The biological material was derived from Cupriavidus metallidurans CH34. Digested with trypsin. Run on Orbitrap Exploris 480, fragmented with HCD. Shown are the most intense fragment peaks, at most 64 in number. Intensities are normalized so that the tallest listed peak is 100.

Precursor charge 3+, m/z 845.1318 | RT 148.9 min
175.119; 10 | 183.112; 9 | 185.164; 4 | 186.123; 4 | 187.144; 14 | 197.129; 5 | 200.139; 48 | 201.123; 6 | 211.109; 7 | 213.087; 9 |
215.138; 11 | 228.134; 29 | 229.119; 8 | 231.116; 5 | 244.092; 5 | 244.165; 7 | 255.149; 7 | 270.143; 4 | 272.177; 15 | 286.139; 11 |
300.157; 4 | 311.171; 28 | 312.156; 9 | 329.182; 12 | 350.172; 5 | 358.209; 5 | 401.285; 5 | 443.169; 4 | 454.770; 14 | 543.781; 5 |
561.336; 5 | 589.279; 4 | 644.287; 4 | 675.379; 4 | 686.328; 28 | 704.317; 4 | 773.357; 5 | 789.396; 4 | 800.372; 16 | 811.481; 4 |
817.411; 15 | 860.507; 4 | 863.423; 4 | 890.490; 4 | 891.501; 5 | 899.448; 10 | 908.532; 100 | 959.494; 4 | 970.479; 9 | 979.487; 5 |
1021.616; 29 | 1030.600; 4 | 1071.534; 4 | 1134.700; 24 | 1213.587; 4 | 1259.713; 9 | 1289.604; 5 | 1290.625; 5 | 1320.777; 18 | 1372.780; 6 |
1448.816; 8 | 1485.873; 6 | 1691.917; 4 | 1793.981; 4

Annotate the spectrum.
y1 175.119 | int LT-CO 187.144 | int LT-H2O 197.129 | a2 200.139 | int DL-CO 201.123 | b2-NH3 211.109 | int LT 215.138 | b2 228.134 | int DL 229.119 | int DQ 244.092 | int LAD 300.157 | b3-H2O 311.171 | b3-NH3 312.156 | b3 329.182 | y3 401.285 | y8++ 454.770 | y7 811.481 | y8-NH3 891.501 | y8 908.532 | y9 1021.616 | y10 1134.700 | y11 1320.777 | y14 1691.917

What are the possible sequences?
  NLTLADLTDQQWLLPSSHVLIR [99%]
Further peaks fit a co-eluting peptide: AAPDGYTIGISTVSTMAVNPAC[Carbamidomethyl]NPK, 3+, precursor 845.75. Ions: y2 244.165 | y3 358.209 | y5 589.279 | y6 686.328 | y7 800.372 | y9 970.479 | y12 1289.604